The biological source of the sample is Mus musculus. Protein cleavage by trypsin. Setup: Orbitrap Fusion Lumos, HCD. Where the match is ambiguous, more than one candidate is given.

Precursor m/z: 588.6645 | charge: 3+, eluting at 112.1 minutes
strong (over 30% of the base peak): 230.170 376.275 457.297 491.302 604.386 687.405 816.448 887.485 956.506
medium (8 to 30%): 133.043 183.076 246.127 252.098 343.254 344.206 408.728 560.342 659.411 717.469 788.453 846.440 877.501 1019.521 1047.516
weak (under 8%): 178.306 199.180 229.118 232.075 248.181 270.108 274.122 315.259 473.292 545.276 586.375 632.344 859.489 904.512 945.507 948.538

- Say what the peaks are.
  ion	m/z
y(1)	376.275
y(2)	491.302
y(3)	604.386
y(4)	717.469
y(5)	877.501
y(6)	948.538
b(1)	343.254
b(2)	457.297
b(4)	687.405
b(5)	816.448
b(6)	887.485
b(7)	1047.516
y(2)-H2O	473.292
y(3)-H2O	586.375
y(5)-H2O	859.489
a(1)	315.259
a(3)	560.342
a(4)	659.411
a(5)	788.453
a(7)	1019.521
int. VE	229.118
int. AC(+57.02)	232.075
int. C(+57.02)L-CO	246.127
int. C(+57.02)L	274.122
C(cam) immonium	133.043
cleaved tag	230.170

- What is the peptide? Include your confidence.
  (+229.16)-LNMVEAC(+57.02)LLDK(+229.16)
Assignment confidence: firm, 99%